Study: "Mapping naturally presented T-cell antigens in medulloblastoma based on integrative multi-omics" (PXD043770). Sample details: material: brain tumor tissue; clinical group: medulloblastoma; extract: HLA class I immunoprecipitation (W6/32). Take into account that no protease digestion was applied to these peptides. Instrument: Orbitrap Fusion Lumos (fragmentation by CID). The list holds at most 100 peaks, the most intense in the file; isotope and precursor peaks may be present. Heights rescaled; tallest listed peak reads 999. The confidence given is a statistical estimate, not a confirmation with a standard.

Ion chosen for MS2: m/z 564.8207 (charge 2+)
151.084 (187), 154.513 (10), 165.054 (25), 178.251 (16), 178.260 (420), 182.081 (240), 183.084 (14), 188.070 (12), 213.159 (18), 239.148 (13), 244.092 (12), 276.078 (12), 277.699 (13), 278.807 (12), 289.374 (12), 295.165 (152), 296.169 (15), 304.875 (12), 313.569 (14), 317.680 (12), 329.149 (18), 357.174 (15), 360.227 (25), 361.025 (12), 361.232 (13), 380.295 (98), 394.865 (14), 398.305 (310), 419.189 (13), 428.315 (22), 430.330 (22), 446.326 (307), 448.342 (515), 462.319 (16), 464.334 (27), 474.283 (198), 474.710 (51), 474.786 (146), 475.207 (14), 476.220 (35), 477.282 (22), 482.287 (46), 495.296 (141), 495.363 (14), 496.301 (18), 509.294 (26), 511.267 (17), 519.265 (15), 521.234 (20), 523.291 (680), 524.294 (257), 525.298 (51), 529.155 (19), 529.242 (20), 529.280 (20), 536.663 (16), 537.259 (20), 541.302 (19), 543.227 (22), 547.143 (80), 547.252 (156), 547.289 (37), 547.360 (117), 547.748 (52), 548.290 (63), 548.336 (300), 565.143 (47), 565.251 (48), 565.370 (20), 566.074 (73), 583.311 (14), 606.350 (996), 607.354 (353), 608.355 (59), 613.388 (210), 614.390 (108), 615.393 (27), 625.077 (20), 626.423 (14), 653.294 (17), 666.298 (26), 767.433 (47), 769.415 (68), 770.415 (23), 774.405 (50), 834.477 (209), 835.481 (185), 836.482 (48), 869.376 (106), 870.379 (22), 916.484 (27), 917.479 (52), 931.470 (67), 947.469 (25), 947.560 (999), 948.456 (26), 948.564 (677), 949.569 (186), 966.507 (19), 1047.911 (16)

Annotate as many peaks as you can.
y1 +Y (182.08) | y2 +L (295.17) | y4 +TL (509.29) | y5 +P (606.35) | y6 +Y (769.42) | y7 +F (916.48) | b2 +VL (213.16) | b3 +F (360.23) | b4 +Y (523.29) | b7 +PTL (834.48) | b8 +L (947.56) | a4 (495.30) | y1 iso1 (183.08) | y2 iso1 (296.17) | b3 iso1 (361.23) | a4 iso1 (496.30) | b4 iso1 (524.29) | b4 iso2 (525.30) | y5 iso1 (607.35) | y5 iso2 (608.36) | y6 iso1 (770.42) | b7 iso1 (835.48) | b7 iso2 (836.48) | b8 iso1 (948.56) | b8 iso2 (949.57)

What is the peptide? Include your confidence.
VLFYPTLLY (confidence 0.99)

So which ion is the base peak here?
At m/z 947.560 the ion is b8, which denotes the first 8 residues (VLFYPTLL), charge 1+.

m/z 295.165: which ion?
At m/z 295.165 the ion is y2, which denotes the last 2 residues (LY), charge 1+.

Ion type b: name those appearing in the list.
b2, b3, b4, b7 and b8.